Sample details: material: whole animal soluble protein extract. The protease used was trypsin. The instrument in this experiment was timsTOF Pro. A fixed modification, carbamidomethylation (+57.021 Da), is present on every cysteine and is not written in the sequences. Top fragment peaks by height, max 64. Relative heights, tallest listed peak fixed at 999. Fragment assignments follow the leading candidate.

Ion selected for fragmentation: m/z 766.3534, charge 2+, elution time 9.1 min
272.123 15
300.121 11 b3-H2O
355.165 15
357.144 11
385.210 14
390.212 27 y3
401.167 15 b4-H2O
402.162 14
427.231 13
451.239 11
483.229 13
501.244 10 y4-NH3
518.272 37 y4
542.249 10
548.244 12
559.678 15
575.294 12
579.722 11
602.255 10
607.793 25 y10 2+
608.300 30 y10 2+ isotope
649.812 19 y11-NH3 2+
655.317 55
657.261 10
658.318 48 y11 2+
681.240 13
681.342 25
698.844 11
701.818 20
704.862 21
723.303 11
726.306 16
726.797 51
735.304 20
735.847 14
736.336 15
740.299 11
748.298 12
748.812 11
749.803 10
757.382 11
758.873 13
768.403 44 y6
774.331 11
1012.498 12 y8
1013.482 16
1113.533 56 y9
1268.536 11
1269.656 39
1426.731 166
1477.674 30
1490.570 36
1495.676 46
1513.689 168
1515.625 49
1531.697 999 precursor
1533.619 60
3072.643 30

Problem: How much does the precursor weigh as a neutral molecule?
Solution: The m/z less the proton mass (1.00728), all multiplied by 2, is 1530.692 Da.

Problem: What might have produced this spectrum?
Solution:
  ESTTTDELHQQSR [99%]

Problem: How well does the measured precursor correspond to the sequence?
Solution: Referenced to the computed m/z of 766.3528, the error is +0.8 ppm.

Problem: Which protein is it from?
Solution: High-affinity choline transporter 1 (XAT740_LOCUS32247, A0A815IFX4, Adineta ricciae), residues 558 to 570; it is shared, with other genes numbering 2.

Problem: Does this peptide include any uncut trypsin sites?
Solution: None were missed.

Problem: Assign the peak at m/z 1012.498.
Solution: m/z 1012.498 is assigned as y8, that is, the last 8 residues (DELHQQSR), charge 1+.